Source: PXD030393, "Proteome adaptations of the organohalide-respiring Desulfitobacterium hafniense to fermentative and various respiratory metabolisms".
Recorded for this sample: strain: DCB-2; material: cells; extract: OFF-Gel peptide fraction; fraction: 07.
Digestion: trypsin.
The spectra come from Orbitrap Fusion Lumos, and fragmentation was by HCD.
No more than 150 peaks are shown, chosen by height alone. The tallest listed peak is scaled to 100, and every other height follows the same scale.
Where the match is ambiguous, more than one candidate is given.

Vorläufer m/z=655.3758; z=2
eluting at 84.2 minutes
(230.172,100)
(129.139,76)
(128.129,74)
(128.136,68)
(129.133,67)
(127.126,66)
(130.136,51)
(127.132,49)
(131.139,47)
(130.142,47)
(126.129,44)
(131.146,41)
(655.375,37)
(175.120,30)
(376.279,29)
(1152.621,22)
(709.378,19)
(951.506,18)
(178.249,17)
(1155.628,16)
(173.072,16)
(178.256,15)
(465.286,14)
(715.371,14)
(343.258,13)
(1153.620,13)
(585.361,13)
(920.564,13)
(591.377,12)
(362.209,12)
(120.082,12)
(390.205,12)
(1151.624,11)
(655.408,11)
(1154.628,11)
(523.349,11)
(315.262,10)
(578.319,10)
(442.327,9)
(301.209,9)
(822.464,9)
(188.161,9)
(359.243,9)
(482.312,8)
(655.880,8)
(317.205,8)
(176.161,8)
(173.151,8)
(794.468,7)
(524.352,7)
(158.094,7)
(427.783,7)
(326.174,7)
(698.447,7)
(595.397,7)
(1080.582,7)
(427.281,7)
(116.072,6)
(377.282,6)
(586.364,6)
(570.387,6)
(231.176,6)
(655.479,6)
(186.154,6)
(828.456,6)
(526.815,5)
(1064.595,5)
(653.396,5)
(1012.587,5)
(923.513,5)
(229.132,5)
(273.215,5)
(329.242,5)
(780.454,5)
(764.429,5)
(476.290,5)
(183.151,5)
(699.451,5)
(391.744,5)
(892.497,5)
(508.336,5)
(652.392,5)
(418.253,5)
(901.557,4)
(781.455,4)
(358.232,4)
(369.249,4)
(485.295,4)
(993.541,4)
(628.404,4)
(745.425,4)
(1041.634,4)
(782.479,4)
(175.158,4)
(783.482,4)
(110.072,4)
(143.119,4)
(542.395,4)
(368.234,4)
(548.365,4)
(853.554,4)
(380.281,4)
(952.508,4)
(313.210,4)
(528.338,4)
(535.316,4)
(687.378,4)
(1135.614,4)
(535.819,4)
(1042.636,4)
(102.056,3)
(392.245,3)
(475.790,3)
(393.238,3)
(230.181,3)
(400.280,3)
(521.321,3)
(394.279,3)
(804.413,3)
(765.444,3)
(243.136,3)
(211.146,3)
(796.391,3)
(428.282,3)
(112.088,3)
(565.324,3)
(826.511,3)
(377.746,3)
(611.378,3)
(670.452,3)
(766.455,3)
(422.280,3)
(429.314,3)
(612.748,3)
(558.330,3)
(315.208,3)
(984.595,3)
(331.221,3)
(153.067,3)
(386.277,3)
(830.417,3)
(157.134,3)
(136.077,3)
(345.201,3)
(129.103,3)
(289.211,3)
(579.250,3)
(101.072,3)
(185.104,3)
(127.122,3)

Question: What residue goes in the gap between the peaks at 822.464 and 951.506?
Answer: It works out to 129.042, which fits glutamate (E) (residue mass 129.043).

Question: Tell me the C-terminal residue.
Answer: Residue: arginine (R).

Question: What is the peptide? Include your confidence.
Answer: [+229.1629]-STFSGLELAR
Est. probability: 0.99

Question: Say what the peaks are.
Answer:
ion	m/z
intact tag	230.172
reporter ion	129.139
reporter ion	128.129
reporter ion	128.136
reporter ion	129.133
reporter ion	127.126
reporter ion	130.136
reporter ion	127.132
reporter ion	131.139
reporter ion	130.142
reporter ion	126.129
reporter ion	131.146
precursor 2+	655.375
y1	175.120
b5	709.378
b7	951.506
imm. F	120.082
b6	822.464
y3	359.243
precursor 2+ M+1	655.880
b1	317.205
a6	794.468
y1-NH3	158.094
intact tag M+1	231.176
b8	1064.595
a7	923.513
y2-NH3	229.132
y8	892.497
b2	418.253
y9	993.541
y7	745.425
b7 M+1	952.508
imm. E	102.056
imm. R-NH3	112.088
b3	565.324
a1	289.211
reporter ion	127.122

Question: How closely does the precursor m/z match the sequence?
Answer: Using the theoretical m/z of 655.3693, one obtains an error of +9.9 ppm.

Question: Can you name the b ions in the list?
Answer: b1, b2, b3, b5, b6, b7 and b8.

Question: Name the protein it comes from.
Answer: Flagellar hook-associated protein 1 (flgK, B8FTW0), residues 3 to 12.